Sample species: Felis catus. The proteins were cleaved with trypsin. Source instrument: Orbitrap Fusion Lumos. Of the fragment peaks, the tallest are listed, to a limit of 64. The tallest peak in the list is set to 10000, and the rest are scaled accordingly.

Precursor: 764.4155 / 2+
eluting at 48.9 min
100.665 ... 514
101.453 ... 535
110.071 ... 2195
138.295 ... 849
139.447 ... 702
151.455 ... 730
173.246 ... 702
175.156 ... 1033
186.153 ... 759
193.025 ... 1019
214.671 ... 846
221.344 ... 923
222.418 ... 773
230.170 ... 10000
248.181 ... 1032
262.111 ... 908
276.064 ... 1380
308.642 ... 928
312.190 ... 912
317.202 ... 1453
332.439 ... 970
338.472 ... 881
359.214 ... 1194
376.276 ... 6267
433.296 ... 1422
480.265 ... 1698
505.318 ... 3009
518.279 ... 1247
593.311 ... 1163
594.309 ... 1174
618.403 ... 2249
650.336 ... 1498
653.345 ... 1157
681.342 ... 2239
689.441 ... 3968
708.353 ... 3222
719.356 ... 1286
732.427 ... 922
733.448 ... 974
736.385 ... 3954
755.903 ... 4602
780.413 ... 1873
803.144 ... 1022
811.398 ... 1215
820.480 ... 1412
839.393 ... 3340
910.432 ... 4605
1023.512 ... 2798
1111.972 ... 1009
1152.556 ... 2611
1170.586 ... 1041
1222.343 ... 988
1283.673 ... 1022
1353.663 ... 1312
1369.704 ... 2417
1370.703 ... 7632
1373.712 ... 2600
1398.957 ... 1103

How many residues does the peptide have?
9 residues.

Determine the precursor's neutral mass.
Result 1526.816 Da; calc: (m/z − 1.00728) × 2.

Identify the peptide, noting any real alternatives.
- (+229.16)-SYNNMALEK(+229.16)	secure, 99%

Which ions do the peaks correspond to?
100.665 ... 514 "?"
101.453 ... 535 "?"
110.071 ... 2195 "?"
138.295 ... 849 "?"
139.447 ... 702 "?"
151.455 ... 730 "?"
173.246 ... 702 "?"
175.156 ... 1033 "?"
186.153 ... 759 "?"
193.025 ... 1019 "?"
214.671 ... 846 "?"
221.344 ... 923 "?"
222.418 ... 773 "?"
230.170 ... 10000 "cleaved tag"
248.181 ... 1032 "?"
262.111 ... 908 "?"
276.064 ... 1380 "?"
308.642 ... 928 "?"
312.190 ... 912 "?"
317.202 ... 1453 "b1"
332.439 ... 970 "?"
338.472 ... 881 "?"
359.214 ... 1194 "?"
376.276 ... 6267 "y1"
433.296 ... 1422 "?"
480.265 ... 1698 "b2"
505.318 ... 3009 "y2"
518.279 ... 1247 "?"
593.311 ... 1163 "?"
594.309 ... 1174 "b3"
618.403 ... 2249 "y3"
650.336 ... 1498 "?"
653.345 ... 1157 "?"
681.342 ... 2239 "?"
689.441 ... 3968 "y4"
708.353 ... 3222 "b4"
719.356 ... 1286 "?"
732.427 ... 922 "?"
733.448 ... 974 "?"
736.385 ... 3954 "?"
755.903 ... 4602 "parent-NH3²⁺"
780.413 ... 1873 "?"
803.144 ... 1022 "?"
811.398 ... 1215 "a5"
820.480 ... 1412 "y5"
839.393 ... 3340 "b5"
910.432 ... 4605 "b6"
1023.512 ... 2798 "b7"
1111.972 ... 1009 "?"
1152.556 ... 2611 "b8"
1170.586 ... 1041 "?"
1222.343 ... 988 "?"
1283.673 ... 1022 "?"
1353.663 ... 1312 "?"
1369.704 ... 2417 "?"
1370.703 ... 7632 "?"
1373.712 ... 2600 "?"
1398.957 ... 1103 "?"

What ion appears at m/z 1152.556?
Ion b8 is the peak at m/z 1152.556: the first 8 residues (SYNNMALE), charge 1+.

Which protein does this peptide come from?
Solute carrier family 5 member 12 (SLC5A12, A0ABI7XJU8), residues 607 to 615.

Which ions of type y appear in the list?
y1, y2, y3, y4 and y5.

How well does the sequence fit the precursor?
The m/z calculates to 764.4157, so the error is -0.3 ppm.